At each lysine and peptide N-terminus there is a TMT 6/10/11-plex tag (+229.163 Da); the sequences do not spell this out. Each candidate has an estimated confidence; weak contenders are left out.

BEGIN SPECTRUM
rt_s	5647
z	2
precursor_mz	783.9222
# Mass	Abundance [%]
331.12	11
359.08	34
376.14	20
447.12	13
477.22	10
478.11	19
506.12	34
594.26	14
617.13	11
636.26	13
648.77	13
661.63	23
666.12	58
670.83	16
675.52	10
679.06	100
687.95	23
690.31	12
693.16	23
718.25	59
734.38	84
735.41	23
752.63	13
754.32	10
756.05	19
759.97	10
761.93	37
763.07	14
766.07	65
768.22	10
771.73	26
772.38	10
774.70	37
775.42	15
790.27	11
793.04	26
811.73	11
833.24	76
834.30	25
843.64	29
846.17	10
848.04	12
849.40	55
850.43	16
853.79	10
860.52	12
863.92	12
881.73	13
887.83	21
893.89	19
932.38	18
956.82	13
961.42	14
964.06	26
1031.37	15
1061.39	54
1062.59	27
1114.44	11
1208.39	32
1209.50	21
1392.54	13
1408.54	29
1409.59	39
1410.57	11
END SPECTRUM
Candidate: EFPDDVVTFIR, probability 99%
Precursor mass error: +0.4 ppm
Backbone bonds with an ion: 7 of 10
Protein match: Semaphorin-3C (SEMA3C, Q99985)
Protein positions: 392-402
Taxon: Homo sapiens
Neutral mass: 1565.830 Da
Stretches of unproven order: P3-D4, T8-I10
Assigned peaks: 734.38 -> y6 | 849.40 -> y7 +D | 1061.39 -> y9 +PD | 1208.39 -> y10 +F | 359.08 -> b1 +E | 506.12 -> b2 +F | 718.25 -> b4 +PD | 833.24 -> b5 +D | 932.38 -> b6 +V | 1031.37 -> b7 +V | 1392.54 -> b10 +TFI | 1114.44 -> b8-H2O | 331.12 -> a1 | 478.11 -> a2 | 690.31 -> a4 | 774.70 -> p-H2O++ | 735.41 -> y6 isotope | 834.30 -> b5 isotope | 850.43 -> y7 isotope | 1062.59 -> y9 isotope | 1209.50 -> y10 isotope

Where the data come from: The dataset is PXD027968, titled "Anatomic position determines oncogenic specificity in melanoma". Sample organism: Homo sapiens. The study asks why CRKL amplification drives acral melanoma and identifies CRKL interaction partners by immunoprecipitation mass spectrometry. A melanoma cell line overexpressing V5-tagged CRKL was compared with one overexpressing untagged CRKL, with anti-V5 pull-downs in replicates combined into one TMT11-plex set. Recorded for this sample: strain: WM3918; material: melanoma cells; genotype: CRKL overexpression; extract: anti-V5 immunoprecipitation; multiplexed groups: V5-tagged CRKL bait (6 replicates) and untagged CRKL control (5 replicates). The peptides come from proteins digested with trypsin. Mass spectrometer: Orbitrap Fusion Lumos. Fragmentation method: CID. Fragment m/z values are accurate only to about 0.5.